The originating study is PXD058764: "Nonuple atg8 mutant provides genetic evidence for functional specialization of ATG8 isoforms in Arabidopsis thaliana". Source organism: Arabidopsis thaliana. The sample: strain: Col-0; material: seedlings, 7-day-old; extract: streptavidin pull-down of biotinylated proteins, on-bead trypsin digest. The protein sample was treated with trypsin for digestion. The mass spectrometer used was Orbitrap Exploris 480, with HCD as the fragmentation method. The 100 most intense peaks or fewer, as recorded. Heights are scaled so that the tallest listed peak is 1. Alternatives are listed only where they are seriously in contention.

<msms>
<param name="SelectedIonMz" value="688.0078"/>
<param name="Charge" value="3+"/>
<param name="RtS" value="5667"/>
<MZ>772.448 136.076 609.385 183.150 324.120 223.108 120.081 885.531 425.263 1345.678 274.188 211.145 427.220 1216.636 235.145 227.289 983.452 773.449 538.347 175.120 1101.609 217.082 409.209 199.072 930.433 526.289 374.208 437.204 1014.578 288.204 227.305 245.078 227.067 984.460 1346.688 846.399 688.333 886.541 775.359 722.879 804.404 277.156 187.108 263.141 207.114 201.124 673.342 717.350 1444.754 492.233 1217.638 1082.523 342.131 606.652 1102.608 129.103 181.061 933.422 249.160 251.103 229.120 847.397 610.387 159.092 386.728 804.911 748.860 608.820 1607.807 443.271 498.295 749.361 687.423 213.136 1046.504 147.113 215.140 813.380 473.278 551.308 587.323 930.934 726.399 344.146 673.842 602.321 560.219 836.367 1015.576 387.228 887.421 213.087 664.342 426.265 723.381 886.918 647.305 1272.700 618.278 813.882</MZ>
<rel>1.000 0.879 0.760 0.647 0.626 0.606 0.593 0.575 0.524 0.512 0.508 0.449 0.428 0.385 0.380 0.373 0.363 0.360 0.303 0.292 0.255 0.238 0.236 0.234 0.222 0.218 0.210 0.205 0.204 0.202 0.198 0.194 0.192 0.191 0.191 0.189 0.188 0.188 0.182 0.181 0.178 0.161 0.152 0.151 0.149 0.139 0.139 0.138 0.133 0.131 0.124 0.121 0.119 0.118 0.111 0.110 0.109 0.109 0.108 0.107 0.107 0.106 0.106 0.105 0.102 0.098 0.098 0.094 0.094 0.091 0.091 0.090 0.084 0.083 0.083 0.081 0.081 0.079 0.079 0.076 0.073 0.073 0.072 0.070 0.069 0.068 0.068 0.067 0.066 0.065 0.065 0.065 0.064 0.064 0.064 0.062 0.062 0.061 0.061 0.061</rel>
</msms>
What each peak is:
175.120  y1
288.204  y2
425.263  y3
213.136  y3++
538.347  y4
609.385  y5
772.448  y6
386.728  y6++
885.531  y7
443.271  y7++
1014.578  y8
1101.609  y9
551.308  y9++
1216.636  y10
608.820  y10++
1345.678  y11
673.342  y11++
1444.754  y12
722.879  y12++
1607.807  y13
804.404  y13++
606.652  y15+++
245.078  b2
342.131  b3
618.278  b5
717.350  b6
664.342  y11-H2O++
227.067  b2-H2O
324.120  b3-H2O
437.204  b4-H2O
217.082  a2
183.150  internal-PL-CO
201.124  internal-VE-CO
211.145  internal-PL
213.087  internal-DP
229.120  internal-VE
235.145  internal-YV-CO
249.160  internal-LY-CO
263.141  internal-YV
277.156  internal-LY
344.146  internal-VED
374.208  internal-PLY
473.278  internal-PLYV
602.321  internal-PLYVE
136.076  imm Y
387.228  y6++ iso1
426.265  y3 iso1
610.387  y5 iso1
673.842  y11++ iso1
723.381  y12++ iso1
773.449  y6 iso1
804.911  y13++ iso1
886.541  y7 iso1
1015.576  y8 iso1
1102.608  y9 iso1
1217.638  y10 iso1
1346.688  y11 iso1
Suggested sequence: EDPLYVEDSELYAIHLR
Confidence: 0.99
Modified residues: none
Calculated monoisotopic mass: 2061.0055 Da
Measured neutral mass: 2061.002 Da